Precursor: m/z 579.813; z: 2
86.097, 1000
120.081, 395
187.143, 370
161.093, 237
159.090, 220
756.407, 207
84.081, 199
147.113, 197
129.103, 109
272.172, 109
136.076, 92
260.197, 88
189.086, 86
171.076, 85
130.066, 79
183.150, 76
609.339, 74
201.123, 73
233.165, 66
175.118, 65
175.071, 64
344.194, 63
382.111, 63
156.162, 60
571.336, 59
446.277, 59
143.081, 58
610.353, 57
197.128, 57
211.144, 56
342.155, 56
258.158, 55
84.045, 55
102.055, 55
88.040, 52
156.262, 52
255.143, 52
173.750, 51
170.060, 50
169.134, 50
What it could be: {"TSTIFYWIK": "99%"}
Modifications: none | Chemical formula: C58H83N11O14 | Monoisotopic mass: 1157.6121 Da | Share of listed intensity explained: 62% | Cleavages seen: 6 of 8 | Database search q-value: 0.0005 | Source protein: Proteasome activator BLM10 (BLM10, P43583) | Residues: 1880-1888 | Measured neutral mass: 1157.611 Da | Stretches of unproven order: T1-S2, T3-I4
Peak identities:
86.097, 1000 immonium L/I
120.081, 395 immonium F
187.143, 370 unassigned
161.093, 237 a2
159.090, 220 immonium W
756.407, 207 y5
84.081, 199 immonium K-NH3
147.113, 197 y1
129.103, 109 y1-H2O
272.172, 109 unassigned
136.076, 92 immonium Y
260.197, 88 y2
189.086, 86 b2
171.076, 85 b2-H2O
130.066, 79 unassigned
183.150, 76 unassigned
609.339, 74 y4
201.123, 73 unassigned
233.165, 66 unassigned
175.118, 65 unassigned
175.071, 64 unassigned
344.194, 63 unassigned
382.111, 63 unassigned
156.162, 60 unassigned
571.336, 59 unassigned
446.277, 59 y3
143.081, 58 unassigned
610.353, 57 unassigned
197.128, 57 unassigned
211.144, 56 unassigned
342.155, 56 unassigned
258.158, 55 unassigned
84.045, 55 unassigned
102.055, 55 unassigned
88.040, 52 unassigned
156.262, 52 unassigned
255.143, 52 unassigned
173.750, 51 unassigned
170.060, 50 unassigned
169.134, 50 unassigned

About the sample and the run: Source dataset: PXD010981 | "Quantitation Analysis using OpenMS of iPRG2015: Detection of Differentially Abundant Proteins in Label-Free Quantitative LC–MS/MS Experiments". The analysed material came from Saccharomyces cerevisiae. Sample details: strain: S288c (ATCC 204508); material: tryptic digest of whole cells with spiked-in protein digests; spike-in mixture: sample 1. The protein sample was treated with trypsin for digestion. MS/MS on Q Exactive, fragmentation by HCD.